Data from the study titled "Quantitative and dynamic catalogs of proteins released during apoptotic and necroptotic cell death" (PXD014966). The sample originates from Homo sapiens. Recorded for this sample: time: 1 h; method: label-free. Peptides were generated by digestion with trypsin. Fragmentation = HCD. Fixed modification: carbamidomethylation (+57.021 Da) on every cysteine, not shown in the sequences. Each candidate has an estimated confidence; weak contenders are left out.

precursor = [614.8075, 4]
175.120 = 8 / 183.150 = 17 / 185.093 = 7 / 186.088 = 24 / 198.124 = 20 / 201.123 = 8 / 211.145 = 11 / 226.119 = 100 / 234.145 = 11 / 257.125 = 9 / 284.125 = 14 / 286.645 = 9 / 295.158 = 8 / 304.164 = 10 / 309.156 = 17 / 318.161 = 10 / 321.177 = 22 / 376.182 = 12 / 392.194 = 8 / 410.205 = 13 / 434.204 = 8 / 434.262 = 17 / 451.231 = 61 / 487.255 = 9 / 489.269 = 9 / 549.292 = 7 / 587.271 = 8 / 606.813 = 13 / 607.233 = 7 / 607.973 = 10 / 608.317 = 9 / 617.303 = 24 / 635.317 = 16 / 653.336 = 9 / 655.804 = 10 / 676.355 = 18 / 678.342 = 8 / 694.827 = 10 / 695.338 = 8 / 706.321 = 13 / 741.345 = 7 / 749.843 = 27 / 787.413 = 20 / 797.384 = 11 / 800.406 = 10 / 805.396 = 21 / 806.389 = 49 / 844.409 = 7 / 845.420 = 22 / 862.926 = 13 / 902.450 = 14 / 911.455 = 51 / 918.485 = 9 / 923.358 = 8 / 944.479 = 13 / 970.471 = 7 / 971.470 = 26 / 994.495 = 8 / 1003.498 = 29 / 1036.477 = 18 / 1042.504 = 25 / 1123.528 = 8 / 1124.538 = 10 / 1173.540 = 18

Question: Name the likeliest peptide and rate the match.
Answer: PQPQPSPLLSTHHTQEEDISSK - very high, 99%

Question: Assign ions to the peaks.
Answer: y2 +SK 234.15, y3 +S 321.18, y4 +I 434.26, y5 +D 549.29, y9 1036.48, y10 +H 1173.54, y10++ 587.27, y11++ +H 655.80, y12++ +T 706.32, y13++ +S 749.84, y14++ +L 806.39, y15++ +L 862.93, y16++ +P 911.46, y16+++ 607.97, y18++ +PS 1003.50, b2 +PQ 226.12, b4 +PQ 451.23, b6 +PS 635.32, y14-H2O++ 797.38, y16-H2O++ 902.45, y18-H2O++ 994.50, b4-NH3 434.20, b6-H2O 617.30, a2 198.12, internal PL-CO 183.15, internal PS 185.09, internal LS 201.12, internal PL 211.15, internal PQPS 410.21

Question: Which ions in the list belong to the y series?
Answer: y2, y3, y4, y5, y9, y10, y11, y12, y13, y14, y15, y16 and y18.

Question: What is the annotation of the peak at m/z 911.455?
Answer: m/z 911.455: y16++, the last 16 residues (PLLSTHHTQEEDISSK), charge 2+.

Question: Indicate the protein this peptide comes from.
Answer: DNA excision repair protein ERCC-6-like (ERCC6L, Q2NKX8), residues 750 to 771.